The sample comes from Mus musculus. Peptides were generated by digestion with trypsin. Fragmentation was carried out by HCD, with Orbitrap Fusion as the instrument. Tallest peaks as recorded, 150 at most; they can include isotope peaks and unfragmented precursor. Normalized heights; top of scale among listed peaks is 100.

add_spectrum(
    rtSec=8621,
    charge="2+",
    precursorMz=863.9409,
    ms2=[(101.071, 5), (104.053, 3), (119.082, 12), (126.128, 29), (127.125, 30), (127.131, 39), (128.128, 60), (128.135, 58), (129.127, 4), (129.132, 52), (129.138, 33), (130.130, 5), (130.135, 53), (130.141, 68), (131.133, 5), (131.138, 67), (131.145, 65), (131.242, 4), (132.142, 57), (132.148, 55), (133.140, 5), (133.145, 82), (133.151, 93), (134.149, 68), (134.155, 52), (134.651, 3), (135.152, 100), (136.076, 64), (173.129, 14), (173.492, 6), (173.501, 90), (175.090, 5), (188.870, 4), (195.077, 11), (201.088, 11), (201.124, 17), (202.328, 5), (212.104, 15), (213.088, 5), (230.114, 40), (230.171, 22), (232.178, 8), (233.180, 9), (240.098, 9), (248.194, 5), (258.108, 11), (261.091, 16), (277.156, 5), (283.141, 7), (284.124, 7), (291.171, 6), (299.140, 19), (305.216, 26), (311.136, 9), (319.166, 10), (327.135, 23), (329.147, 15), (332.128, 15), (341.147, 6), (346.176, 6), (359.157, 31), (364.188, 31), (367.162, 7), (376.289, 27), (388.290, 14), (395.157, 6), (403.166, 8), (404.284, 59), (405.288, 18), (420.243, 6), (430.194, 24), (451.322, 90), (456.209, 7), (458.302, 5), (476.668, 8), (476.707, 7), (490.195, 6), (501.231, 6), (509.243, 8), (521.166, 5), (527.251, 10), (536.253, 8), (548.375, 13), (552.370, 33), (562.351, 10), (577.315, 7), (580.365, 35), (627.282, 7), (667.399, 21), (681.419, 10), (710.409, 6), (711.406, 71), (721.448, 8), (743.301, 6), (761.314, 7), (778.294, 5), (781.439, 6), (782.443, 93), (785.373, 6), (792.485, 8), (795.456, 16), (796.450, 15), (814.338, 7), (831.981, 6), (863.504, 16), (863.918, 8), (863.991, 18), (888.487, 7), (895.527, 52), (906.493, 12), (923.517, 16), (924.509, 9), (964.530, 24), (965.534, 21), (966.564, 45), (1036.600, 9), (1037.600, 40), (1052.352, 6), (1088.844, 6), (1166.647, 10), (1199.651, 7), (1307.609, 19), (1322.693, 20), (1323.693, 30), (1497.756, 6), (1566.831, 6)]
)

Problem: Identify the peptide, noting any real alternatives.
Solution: TQEAMEAALAMEK[+304.2071] - secure

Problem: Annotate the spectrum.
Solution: imm Q = 101.071, imm M = 104.053, reporter = 126.128, reporter = 127.125, reporter = 127.131, reporter = 128.128, reporter = 128.135, reporter = 129.127, reporter = 129.132, reporter = 129.138, reporter = 130.130, reporter = 130.135, reporter = 130.141, reporter = 131.133, reporter = 131.138, reporter = 131.145, reporter = 132.142, reporter = 132.148, reporter = 133.140, reporter = 133.145, reporter = 133.151, reporter = 134.149, reporter = 134.155, reporter = 135.152, b2-H2O = 212.104, b2-NH3 = 213.088, b2 = 230.114, intact tag = 305.216, internal QEA-H2O = 311.136, internal QEA = 329.147, internal EAM = 332.128, b3-H2O = 341.147, b3 = 359.157, internal AMEA = 403.166, b4 = 430.194, y1 = 451.322, y2-H2O = 562.351, y2 = 580.365, y3 = 711.406, b7-H2O = 743.301, b7 = 761.314, y4 = 782.443, b8-H2O = 814.338, y5 = 895.527, y6 = 966.564, y7 = 1037.600, y8 = 1166.647, y11 = 1497.756

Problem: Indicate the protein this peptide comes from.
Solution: Ferritin light chain 1 (Ftl1, P29391), residues 93 to 105 (other genes whose proteins hold it: 5).

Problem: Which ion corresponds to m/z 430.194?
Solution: mz=430.194; ion=b4; description=the first 4 residues (TQEA), charge 1+